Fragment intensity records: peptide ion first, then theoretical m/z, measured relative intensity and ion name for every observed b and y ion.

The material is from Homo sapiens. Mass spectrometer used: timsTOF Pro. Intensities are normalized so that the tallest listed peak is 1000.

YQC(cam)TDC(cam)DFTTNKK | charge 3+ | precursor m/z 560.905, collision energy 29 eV
275.208 : 521 (y2)
292.129 : 514 (b2)
389.251 : 864 (y3)
427.224 : 622 (y7++)
452.160 : 671 (b3)
490.298 : 271 (y4)
507.240 : 957 (y8++)
591.346 : 800 (y5)
615.277 : 543 (y10++)
668.234 : 1000 (b5)
695.292 : 686 (y11++)
738.414 : 350 (y6)
759.322 : 471 (y12++)
853.441 : 971 (y7)
943.292 : 271 (b7)
1013.472 : 343 (y8)
1128.499 : 329 (y9)
1389.577 : 164 (y11)

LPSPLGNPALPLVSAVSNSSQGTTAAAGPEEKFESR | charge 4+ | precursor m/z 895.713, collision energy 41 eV
511.251 : 593 (y8++)
679.377 : 627 (b7)
775.876 : 1000 (y15++)
776.430 : 500 (b8)
839.905 : 636 (y16++)
960.551 : 398 (b10)
983.959 : 305 (y19++)
1027.475 : 652 (y20++)
1170.688 : 398 (b12)
1291.628 : 356 (y12)

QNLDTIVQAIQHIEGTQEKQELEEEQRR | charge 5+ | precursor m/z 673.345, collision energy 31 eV
356.193 : 397 (b3)
359.186 : 686 (y5++)
459.279 : 827 (y3)
544.770 : 752 (y8++)
572.267 : 1000 (b5)
588.321 : 355 (y4)
672.847 : 504 (y10++)
685.352 : 545 (b6)
737.368 : 314 (y11++)
880.432 : 810 (y14++)
881.460 : 694 (b16++)
912.479 : 818 (b8)
944.953 : 545 (y15++)
1001.495 : 868 (y16++)
1070.025 : 604 (y17++)
1190.596 : 554 (y19++)
1216.592 : 661 (y9)
1226.115 : 653 (y20++)

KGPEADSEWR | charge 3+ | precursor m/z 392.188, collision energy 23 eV
361.198 : 1000 (y2)
412.219 : 753 (b4)
483.256 : 343 (b5)
490.241 : 706 (y3)
577.273 : 794 (y4)
598.283 : 589 (b6)
685.315 : 753 (b7)
692.300 : 301 (y5)

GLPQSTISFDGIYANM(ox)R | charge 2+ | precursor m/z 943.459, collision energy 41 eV
322.154 : 335 (y2)
396.224 : 406 (b4)
507.234 : 329 (y4)
584.304 : 400 (b6)
670.298 : 394 (y5)
840.403 : 1000 (y7)
1102.499 : 159 (y9)
1189.531 : 241 (y10)
1403.662 : 118 (y12)

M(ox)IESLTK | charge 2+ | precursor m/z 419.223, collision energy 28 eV
248.160 : 1000 (y2)
361.245 : 659 (y3)
390.169 : 563 (b3)
448.277 : 532 (y4)
477.201 : 690 (b4)
577.319 : 778 (y5)
690.403 : 540 (y6)

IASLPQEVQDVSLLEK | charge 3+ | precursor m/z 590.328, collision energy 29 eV
272.160 : 379 (b3)
385.245 : 667 (b4)
389.239 : 493 (y3)
466.258 : 534 (y8++)
502.324 : 215 (y4)
580.314 : 306 (y10++)
589.356 : 1000 (y5)
610.356 : 352 (b6)
644.343 : 352 (y11++)
688.424 : 557 (y6)
692.870 : 621 (y12++)
739.398 : 452 (b7)
803.451 : 694 (y7)
838.467 : 87 (b8)
931.509 : 717 (y8)
1030.578 : 320 (y9)
1081.552 : 475 (b10)

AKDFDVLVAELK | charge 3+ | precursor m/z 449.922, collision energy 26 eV
260.197 : 892 (y2)
289.134 : 632 (b5++)
315.166 : 440 (b3)
389.239 : 482 (y3)
460.277 : 355 (y4)
462.235 : 440 (b4)
559.345 : 500 (y5)
577.262 : 1000 (b5)
601.327 : 795 (b11++)
672.429 : 54 (y6)
676.330 : 313 (b6)
789.414 : 512 (b7)